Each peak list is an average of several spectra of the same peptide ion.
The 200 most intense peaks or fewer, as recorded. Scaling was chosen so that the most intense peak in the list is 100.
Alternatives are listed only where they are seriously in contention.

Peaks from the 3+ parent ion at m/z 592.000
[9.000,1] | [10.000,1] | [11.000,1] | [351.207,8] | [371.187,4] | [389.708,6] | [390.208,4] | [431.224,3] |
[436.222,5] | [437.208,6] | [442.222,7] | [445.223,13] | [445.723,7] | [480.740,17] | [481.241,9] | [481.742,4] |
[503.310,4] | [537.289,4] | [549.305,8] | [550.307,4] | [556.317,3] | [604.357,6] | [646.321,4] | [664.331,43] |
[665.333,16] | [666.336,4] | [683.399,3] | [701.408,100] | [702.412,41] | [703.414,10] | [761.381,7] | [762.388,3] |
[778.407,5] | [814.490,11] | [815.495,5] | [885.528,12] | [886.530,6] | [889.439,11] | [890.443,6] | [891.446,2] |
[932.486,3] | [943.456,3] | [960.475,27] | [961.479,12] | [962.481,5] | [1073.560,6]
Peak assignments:
503.310  y5
604.357  y6
701.408  y7
351.207  y7 2+
814.490  y8
885.528  y9
436.222  b4
549.305  b5
664.331  b6
761.381  b7
889.439  b8
445.223  b8 2+
960.475  b9
480.740  b9 2+
1073.560  b10
683.399  y7-H2O
646.321  b6-H2O
943.456  b9-NH3
932.486  a9
371.187  internal PTTA
437.208  internal HALD
442.222  internal PTTAA
445.723  b8 2+ isotope
481.241  b9 2+ isotope
481.742  b9 2+ 2nd isotope
550.307  b5 isotope
665.333  b6 isotope
666.336  b6 2nd isotope
702.412  y7 isotope
703.414  y7 2nd isotope
762.388  b7 isotope
815.495  y8 isotope
886.530  y9 isotope
890.443  b8 isotope
891.446  b8 2nd isotope
961.479  b9 isotope
962.481  b9 2nd isotope
First choice: NIHALDPQAIPTTAALK (0.99)
Modifications: none; Elemental formula: C79H132N22O24; Monoisotopic mass: 1772.9785 Da; Explained intensity: 95%; Residues the ladder does not order: N1-A4, T13-K17

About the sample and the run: Organism: Zea mays. The method of fragmentation was CID.